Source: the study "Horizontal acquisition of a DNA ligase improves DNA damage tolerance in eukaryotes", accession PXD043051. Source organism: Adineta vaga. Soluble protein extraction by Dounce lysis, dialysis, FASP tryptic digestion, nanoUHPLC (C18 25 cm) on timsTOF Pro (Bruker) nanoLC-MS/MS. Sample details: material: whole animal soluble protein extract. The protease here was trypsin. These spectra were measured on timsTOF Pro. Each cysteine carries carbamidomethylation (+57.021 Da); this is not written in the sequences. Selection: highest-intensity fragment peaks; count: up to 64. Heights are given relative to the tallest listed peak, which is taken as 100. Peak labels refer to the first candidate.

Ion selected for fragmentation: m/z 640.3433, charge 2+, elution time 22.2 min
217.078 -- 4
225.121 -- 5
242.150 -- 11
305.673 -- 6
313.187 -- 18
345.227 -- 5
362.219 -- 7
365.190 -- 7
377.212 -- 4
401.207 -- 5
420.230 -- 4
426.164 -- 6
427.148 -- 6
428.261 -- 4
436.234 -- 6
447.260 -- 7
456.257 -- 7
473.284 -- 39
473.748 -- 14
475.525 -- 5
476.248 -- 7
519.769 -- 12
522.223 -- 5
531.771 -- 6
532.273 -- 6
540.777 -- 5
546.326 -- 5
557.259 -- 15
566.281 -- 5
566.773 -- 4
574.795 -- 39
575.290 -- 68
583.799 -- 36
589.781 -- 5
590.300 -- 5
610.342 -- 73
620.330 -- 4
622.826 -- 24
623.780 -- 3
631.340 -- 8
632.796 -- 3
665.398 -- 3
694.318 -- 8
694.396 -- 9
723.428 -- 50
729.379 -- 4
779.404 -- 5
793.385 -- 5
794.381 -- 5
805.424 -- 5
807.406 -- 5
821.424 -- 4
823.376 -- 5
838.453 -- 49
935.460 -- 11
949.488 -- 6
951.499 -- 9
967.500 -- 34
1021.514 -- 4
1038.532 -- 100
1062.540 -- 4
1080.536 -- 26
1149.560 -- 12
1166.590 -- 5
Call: unknown